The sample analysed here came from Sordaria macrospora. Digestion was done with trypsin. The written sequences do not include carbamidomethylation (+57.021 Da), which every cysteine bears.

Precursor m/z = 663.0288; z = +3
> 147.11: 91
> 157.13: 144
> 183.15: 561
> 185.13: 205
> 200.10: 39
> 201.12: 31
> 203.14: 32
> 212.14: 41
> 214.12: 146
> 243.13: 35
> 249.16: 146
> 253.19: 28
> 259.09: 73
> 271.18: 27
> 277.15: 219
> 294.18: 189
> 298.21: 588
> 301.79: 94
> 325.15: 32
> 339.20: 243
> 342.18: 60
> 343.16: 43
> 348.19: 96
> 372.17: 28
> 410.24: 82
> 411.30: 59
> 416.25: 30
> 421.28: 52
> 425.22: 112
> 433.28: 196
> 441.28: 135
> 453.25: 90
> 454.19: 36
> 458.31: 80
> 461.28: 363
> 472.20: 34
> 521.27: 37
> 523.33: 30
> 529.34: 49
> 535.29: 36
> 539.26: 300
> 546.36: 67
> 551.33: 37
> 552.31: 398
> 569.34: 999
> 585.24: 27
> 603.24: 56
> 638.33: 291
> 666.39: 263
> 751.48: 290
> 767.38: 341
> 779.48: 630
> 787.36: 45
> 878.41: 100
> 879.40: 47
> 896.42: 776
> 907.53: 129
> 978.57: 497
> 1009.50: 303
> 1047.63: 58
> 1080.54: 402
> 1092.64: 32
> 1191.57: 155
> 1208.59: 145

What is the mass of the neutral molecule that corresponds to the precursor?
It comes to 1986.065 Da, via (m/z − 1.00728) × 3.

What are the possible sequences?
KVNVQPIQAIEEVNMFK, high

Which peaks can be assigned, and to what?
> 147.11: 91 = y1
> 157.13: 144 = int(AI-CO)
> 183.15: 561 = unknown
> 185.13: 205 = int(AI)
> 200.10: 39 = int(QA)
> 201.12: 31 = unknown
> 203.14: 32 = unknown
> 212.14: 41 = b4-H2O++
> 214.12: 146 = int(VN)
> 243.13: 35 = int(IE)
> 249.16: 146 = unknown
> 253.19: 28 = unknown
> 259.09: 73 = int(EE)
> 271.18: 27 = unknown
> 277.15: 219 = y2-NH3
> 294.18: 189 = y2
> 298.21: 588 = unknown
> 301.79: 94 = unknown
> 325.15: 32 = int(EVN-H2O)
> 339.20: 243 = int(QPI)
> 342.18: 60 = int(NVQ)
> 343.16: 43 = int(EVN)
> 348.19: 96 = unknown
> 372.17: 28 = unknown
> 410.24: 82 = int(PIQA)
> 411.30: 59 = unknown
> 416.25: 30 = unknown
> 421.28: 52 = unknown
> 425.22: 112 = y3
> 433.28: 196 = unknown
> 441.28: 135 = b4
> 453.25: 90 = unknown
> 454.19: 36 = unknown
> 458.31: 80 = unknown
> 461.28: 363 = unknown
> 472.20: 34 = int(EEVN)
> 521.27: 37 = unknown
> 523.33: 30 = int(PIQAI)
> 529.34: 49 = unknown
> 535.29: 36 = unknown
> 539.26: 300 = y4
> 546.36: 67 = unknown
> 551.33: 37 = b5-H2O
> 552.31: 398 = b5-NH3
> 569.34: 999 = b5
> 585.24: 27 = unknown
> 603.24: 56 = unknown
> 638.33: 291 = y5
> 666.39: 263 = b6
> 751.48: 290 = a7
> 767.38: 341 = y6
> 779.48: 630 = b7
> 787.36: 45 = unknown
> 878.41: 100 = y7-H2O
> 879.40: 47 = y7-NH3
> 896.42: 776 = y7
> 907.53: 129 = b8
> 978.57: 497 = b9
> 1009.50: 303 = y8
> 1047.63: 58 = unknown
> 1080.54: 402 = y9
> 1092.64: 32 = unknown
> 1191.57: 155 = y10-NH3
> 1208.59: 145 = y10

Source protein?
Nascent polypeptide-associated complex subunit beta (SMACR_02877, A0A8S8ZTW5), residues 52 to 68.